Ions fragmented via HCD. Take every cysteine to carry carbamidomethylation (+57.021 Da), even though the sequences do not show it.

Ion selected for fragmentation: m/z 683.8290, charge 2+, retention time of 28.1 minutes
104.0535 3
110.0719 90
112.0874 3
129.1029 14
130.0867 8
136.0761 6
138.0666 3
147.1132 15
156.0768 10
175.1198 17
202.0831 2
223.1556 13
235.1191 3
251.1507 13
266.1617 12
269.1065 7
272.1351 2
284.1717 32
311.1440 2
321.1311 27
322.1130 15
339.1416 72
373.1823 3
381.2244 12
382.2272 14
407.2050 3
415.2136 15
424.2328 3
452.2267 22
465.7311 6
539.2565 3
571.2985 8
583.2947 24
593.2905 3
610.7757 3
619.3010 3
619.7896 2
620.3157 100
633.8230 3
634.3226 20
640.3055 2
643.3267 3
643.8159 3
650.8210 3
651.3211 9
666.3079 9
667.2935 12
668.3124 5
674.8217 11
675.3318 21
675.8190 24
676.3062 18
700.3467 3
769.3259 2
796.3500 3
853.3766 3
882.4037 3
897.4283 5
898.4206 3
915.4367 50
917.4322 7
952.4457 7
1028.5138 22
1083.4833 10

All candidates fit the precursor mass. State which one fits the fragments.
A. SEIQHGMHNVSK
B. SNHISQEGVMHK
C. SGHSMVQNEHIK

Answer: B (SNHISQEGVMHK). Number of matched b and y ions: 3 for A, 18 for B and 3 for C.

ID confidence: confident, 99%
Annotation: H immonium = 110.0719; b3 = 339.1416; y8 = 915.4367; y2 = 284.1717; b3-18 = 321.1311; y10^2+ = 583.2947; b4 = 452.2267; y9 = 1028.5138; y1 = 147.1132; y3 = 415.2136; b3-17 = 322.1130; y1-18 = 129.1029; HI-28 internal = 223.1556; HI internal = 251.1507; y2-18 = 266.1617; precursor-18^2+ = 674.8217; b10 = 1083.4833; y5 = 571.2985; y1-17 = 130.0867; MH internal = 269.1065; b9 = 952.4457; y8-18 = 897.4283; y6 = 700.3467; b11^2+ = 610.7757; y8-17 = 898.4206; a4 = 424.2328; M immonium = 104.0535; b7 = 796.3500; b5 = 539.2565; b8 = 853.3766; y11^2+ = 640.3055; b2 = 202.0831; a3 = 311.1440